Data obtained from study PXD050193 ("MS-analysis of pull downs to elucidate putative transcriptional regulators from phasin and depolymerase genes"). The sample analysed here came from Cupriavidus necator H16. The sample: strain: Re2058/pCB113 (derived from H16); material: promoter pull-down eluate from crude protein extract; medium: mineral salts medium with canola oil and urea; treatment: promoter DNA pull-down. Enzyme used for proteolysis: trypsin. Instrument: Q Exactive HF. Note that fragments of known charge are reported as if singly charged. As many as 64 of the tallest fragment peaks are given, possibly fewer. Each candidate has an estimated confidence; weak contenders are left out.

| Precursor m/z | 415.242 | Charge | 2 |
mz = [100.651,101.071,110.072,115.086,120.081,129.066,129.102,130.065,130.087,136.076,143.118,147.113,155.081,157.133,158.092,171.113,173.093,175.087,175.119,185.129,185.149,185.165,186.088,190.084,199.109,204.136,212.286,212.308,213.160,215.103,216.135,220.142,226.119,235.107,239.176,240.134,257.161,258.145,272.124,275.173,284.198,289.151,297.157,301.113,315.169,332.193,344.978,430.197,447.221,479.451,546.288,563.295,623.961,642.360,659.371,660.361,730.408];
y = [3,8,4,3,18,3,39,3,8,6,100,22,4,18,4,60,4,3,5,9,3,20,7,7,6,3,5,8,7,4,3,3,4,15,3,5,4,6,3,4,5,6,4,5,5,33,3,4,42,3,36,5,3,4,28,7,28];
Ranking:
  VAIVDGQK | 0.99
Explained intensity: 77%; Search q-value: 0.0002; Taxon: Cupriavidus necator; Neutral mass: 828.469 Da
Annotation: 143.118 [a2], 171.113 [b2], 447.221 [y4], 129.102 [y1-H2O], 546.288 [y5], 332.193 [y3], 659.371 [y6], 730.408 [y7], 147.113 [y1], 185.165 [IV-CO internal], 157.133 [AI-CO internal], 185.129 [AI internal], 101.071 [imm(Q)], 130.087 [y1-NH3], 213.160 [IV internal], 186.088 [GQ internal], 258.145 [y2-NH3], 284.198 [b3], 301.113 [DGQ internal], 315.169 [y3-NH3], 275.173 [y2], 430.197 [y4-NH3], 257.161 [y2-H2O], 158.092 [GQ-CO internal], 215.103 [VD internal], 272.124 [VDG internal]